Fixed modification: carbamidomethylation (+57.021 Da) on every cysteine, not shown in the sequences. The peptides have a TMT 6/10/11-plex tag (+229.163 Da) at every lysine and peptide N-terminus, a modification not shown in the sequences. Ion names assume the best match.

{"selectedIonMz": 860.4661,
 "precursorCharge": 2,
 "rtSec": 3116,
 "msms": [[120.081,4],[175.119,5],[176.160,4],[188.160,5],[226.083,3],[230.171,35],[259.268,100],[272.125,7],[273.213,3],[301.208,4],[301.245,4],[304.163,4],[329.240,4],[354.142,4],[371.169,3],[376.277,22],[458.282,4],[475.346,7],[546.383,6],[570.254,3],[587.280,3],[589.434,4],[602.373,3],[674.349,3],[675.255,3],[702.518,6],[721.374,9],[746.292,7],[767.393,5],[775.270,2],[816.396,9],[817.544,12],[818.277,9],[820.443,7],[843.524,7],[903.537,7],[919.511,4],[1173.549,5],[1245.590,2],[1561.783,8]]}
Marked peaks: 175.12 y1 | 230.17 whole tag | 273.21 a1 | 301.21 b1 | 304.16 y2 | 570.25 y5-NH3 | 587.28 y5 | 721.37 b5 | 820.44 b6 | 919.51 b7
Best match: AYGAEVVLTPGEER, fairly high, 90%
Modifications: only the fixed ones
Molecular formula: C73[13C]4H123N18[15N]O25
Monoisotopic mass: 1718.9042 Da
Bond coverage: 7 of 13
Protein match: Probable cysteine synthase (ytkP, O34476)
Organism: Bacillus subtilis
Precursor neutral mass: 1718.918 Da
Apparently also in the isolation window: VEENDLEDAVK/2 at m/z 859.96, with 376.28 y1 | 458.28 b2 | 475.35 y2 | 546.38 y3 | 816.40 b5 | 903.54 y6 | 1173.55 b8

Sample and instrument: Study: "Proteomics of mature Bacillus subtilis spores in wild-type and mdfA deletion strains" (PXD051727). Organism of origin: Bacillus subtilis PY79. Sample conditions: strain: PY79; material: mature spores; extract: high pH reversed-phase peptide fraction; fraction: 1. Protease used: trypsin. Acquired on Orbitrap Fusion.